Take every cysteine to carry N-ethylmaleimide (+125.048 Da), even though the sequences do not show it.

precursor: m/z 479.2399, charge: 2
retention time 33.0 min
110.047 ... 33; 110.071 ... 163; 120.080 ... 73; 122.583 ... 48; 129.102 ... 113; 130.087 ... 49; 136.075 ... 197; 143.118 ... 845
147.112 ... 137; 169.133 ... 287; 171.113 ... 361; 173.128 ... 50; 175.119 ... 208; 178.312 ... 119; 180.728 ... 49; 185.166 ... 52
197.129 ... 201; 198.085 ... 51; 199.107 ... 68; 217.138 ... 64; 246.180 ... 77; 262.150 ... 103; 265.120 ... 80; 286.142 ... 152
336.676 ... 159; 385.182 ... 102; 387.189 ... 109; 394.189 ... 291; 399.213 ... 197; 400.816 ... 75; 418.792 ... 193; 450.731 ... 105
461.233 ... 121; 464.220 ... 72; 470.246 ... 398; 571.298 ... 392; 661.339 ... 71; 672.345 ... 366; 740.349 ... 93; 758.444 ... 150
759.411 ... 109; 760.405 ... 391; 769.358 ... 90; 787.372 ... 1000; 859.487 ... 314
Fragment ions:
m/z 110.07: immonium H
m/z 143.12: a2
m/z 171.11: b2
m/z 175.12: y1
m/z 262.15: y2
m/z 286.14: b3
m/z 336.68: y6^2
m/z 385.18: y7-H2O^2
m/z 387.19: b4
m/z 394.19: y7^2
m/z 399.21: y3
m/z 450.73: y8^2
m/z 470.25: y4
m/z 571.30: y5
m/z 672.35: y6
m/z 769.36: y7-H2O
m/z 787.37: y7
Suggested sequence: GLDTTAHSR
Certainty: secure, 99%
Monoisotopic mass: 956.4676 Da | Precursor error: -2.4 ppm | Residues whose order the peaks leave open: none

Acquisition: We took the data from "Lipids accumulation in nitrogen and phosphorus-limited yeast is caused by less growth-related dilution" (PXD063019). The study covers Yarrowia lipolytica and Rhodotorula toruloides. Experimental condition: strain: IFO0880; material: cells; method: label-free data-dependent acquisition, Orbitrap Fusion Lumos. The sample was digested using trypsin. Fragmentation: HCD.